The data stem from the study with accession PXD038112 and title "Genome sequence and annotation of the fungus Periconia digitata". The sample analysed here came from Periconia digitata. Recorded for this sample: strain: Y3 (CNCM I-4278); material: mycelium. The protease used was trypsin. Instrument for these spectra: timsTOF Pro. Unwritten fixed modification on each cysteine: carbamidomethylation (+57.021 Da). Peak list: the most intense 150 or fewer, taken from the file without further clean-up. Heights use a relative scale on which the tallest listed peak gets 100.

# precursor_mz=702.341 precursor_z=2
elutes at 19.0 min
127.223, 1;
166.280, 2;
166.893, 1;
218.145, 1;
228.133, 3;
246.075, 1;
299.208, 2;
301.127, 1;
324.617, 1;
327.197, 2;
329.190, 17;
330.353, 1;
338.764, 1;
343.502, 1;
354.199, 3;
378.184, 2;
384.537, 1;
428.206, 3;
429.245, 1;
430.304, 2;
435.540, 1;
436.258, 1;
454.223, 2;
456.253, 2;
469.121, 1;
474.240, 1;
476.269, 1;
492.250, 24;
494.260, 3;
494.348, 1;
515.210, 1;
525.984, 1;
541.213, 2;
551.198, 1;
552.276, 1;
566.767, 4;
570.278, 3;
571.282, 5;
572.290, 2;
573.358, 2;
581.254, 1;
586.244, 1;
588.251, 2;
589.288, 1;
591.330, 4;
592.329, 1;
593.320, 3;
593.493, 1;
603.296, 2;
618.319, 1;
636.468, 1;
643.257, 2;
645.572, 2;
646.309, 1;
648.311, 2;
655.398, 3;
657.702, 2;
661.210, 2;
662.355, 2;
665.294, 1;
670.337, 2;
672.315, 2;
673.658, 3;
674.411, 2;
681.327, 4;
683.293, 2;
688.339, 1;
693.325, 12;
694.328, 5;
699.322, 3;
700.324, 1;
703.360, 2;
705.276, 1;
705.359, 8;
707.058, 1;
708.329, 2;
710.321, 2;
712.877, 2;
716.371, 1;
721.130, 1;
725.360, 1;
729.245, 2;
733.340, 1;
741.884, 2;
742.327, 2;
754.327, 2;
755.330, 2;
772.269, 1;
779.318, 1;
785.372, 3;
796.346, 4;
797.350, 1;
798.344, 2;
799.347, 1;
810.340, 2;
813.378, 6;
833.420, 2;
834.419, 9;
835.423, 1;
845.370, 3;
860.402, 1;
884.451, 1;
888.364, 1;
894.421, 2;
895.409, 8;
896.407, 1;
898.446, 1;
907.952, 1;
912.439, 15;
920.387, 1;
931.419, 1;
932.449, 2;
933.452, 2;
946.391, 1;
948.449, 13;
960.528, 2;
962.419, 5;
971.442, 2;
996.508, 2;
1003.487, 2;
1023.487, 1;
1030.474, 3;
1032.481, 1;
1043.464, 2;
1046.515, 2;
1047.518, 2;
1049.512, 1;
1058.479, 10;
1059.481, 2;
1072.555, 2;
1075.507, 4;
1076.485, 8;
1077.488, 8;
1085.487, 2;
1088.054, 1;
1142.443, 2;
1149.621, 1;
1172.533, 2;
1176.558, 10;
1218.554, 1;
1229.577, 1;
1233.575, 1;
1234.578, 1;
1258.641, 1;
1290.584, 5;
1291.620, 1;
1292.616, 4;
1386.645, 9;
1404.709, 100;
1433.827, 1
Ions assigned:
| m/z | ion |
|---|---|
| 228.133 | b3+ |
| 299.208 | a4+ |
| 327.197 | b4+ |
| 329.190 | y3+ |
| 456.253 | b5+ |
| 474.240 | y4-H2O+ |
| 492.250 | y4+ |
| 571.282 | b6+ |
| 572.290 | b6+ isotope |
| 591.330 | y5+ |
| 592.329 | y5+ isotope |
| 681.327 | b7-H2O+ |
| 688.339 | y6-NH3+ |
| 699.322 | b7+ |
| 700.324 | b7+ isotope |
| 705.359 | y6+ |
| 785.372 | a8+ |
| 796.346 | b8-NH3+ |
| 797.350 | b8-NH3+ isotope |
| 813.378 | b8+ |
| 833.420 | y7+ |
| 894.421 | b9-H2O+ |
| 895.409 | b9-NH3+ |
| 896.407 | b9-NH3+ isotope |
| 912.439 | b9+ |
| 931.419 | y8-NH3+ |
| 948.449 | y8+ |
| 1058.479 | b10-NH3+ |
| 1059.481 | b10-NH3+ isotope |
| 1075.507 | b10+ |
| 1172.533 | b11+ |
| 1176.558 | y10+ |
| 1229.577 | b12+ |
| 1233.575 | y11+ |
| 1234.578 | y11+ isotope |
| 1290.584 | y12+ |
Candidate sequences: {"LGGVEDQNVYPGR": "high"}
Mods: none
Chemical formula: C60H94N18O21
Order taken from the database: none